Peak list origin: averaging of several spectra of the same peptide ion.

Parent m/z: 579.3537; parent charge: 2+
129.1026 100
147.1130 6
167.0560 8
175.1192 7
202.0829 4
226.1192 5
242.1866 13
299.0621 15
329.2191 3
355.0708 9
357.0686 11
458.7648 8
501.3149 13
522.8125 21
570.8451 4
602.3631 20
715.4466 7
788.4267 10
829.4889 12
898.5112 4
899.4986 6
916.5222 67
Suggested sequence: IKSNITPTRK
Est. probability: 99%
Competing matches: nothing close
Elemental formula: C50H92N16O15 | Theoretical neutral mass: 1156.6928 Da | Bond coverage: 7 of 9 | Source protein: Acetyl-coenzyme A carboxylase carboxyl transferase subunit beta (accD, P0A9Q5) | Location: 7-16 | Species: Escherichia coli | Order not fixed by the main ion series: P7-R9
Ions assigned:
129.1026 100 y1-H2O+
147.1130 6 y1+
167.0560 8 ?
175.1192 7 ?
202.0829 4 internal SN
226.1192 5 ?
242.1866 13 b2+
299.0621 15 ?
329.2191 3 b3+
355.0708 9 ?
357.0686 11 ?
458.7648 8 y8++
501.3149 13 y4+
522.8125 21 y9++
570.8451 4 precursor-NH3++
602.3631 20 y5+
715.4466 7 y6+
788.4267 10 ?
829.4889 12 y7+
898.5112 4 y8-H2O+
899.4986 6 y8-NH3+
916.5222 67 y8+

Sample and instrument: Biological source: Escherichia coli. Acquired with HCD fragmentation.